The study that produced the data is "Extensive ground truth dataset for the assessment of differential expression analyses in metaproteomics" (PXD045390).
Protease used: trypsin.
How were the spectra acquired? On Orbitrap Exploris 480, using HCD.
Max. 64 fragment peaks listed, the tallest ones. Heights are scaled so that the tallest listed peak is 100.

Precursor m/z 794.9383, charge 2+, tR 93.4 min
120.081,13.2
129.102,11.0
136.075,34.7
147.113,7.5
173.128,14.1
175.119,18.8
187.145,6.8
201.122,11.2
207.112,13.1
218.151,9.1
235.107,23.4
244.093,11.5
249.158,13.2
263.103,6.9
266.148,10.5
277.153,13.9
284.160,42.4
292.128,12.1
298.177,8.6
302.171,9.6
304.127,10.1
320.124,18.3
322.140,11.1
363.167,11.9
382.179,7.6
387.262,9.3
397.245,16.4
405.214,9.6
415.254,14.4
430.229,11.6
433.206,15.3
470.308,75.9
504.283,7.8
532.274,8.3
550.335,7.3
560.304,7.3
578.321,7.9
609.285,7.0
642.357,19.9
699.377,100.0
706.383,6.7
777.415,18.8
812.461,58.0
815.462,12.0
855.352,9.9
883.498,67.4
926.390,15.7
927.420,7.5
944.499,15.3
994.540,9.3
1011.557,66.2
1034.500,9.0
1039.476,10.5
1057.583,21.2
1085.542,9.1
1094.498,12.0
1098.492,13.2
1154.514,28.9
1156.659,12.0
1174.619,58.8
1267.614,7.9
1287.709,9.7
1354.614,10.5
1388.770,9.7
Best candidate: VTTLYQAIGGDPVVR [confident]
Theoretical neutral mass: 1587.8621 Da
Precursor mass error: -0.0 ppm
Matched intensity: 63%
Bonds covered: 10 of 14
Order not shown by the fragments: V1-T2, G10-D11, P12-V14
Annotation:
120.081,13.2 <none>
129.102,11.0 <none>
136.075,34.7 <Imm-Y>
147.113,7.5 <none>
173.128,14.1 <a2>
175.119,18.8 <y1>
187.145,6.8 <none>
201.122,11.2 <b2>
207.112,13.1 <none>
218.151,9.1 <none>
235.107,23.4 <none>
244.093,11.5 <none>
249.158,13.2 <int. LY-CO>
263.103,6.9 <none>
266.148,10.5 <none>
277.153,13.9 <int. LY>
284.160,42.4 <b3-H2O>
292.128,12.1 <int. YQ>
298.177,8.6 <none>
302.171,9.6 <b3>
304.127,10.1 <none>
320.124,18.3 <none>
322.140,11.1 <none>
363.167,11.9 <int. YQA>
382.179,7.6 <none>
387.262,9.3 <a4>
397.245,16.4 <b4-H2O>
405.214,9.6 <int. LYQ>
415.254,14.4 <b4>
430.229,11.6 <none>
433.206,15.3 <none>
470.308,75.9 <y4>
504.283,7.8 <none>
532.274,8.3 <none>
550.335,7.3 <none>
560.304,7.3 <b5-H2O>
578.321,7.9 <b5>
609.285,7.0 <none>
642.357,19.9 <y6>
699.377,100.0 <y7>
706.383,6.7 <b6>
777.415,18.8 <b7>
812.461,58.0 <y8>
815.462,12.0 <none>
855.352,9.9 <none>
883.498,67.4 <y9>
926.390,15.7 <none>
927.420,7.5 <none>
944.499,15.3 <none>
994.540,9.3 <y10-NH3>
1011.557,66.2 <y10>
1034.500,9.0 <none>
1039.476,10.5 <none>
1057.583,21.2 <none>
1085.542,9.1 <none>
1094.498,12.0 <none>
1098.492,13.2 <none>
1154.514,28.9 <none>
1156.659,12.0 <none>
1174.619,58.8 <y11>
1267.614,7.9 <none>
1287.709,9.7 <y12>
1354.614,10.5 <none>
1388.770,9.7 <none>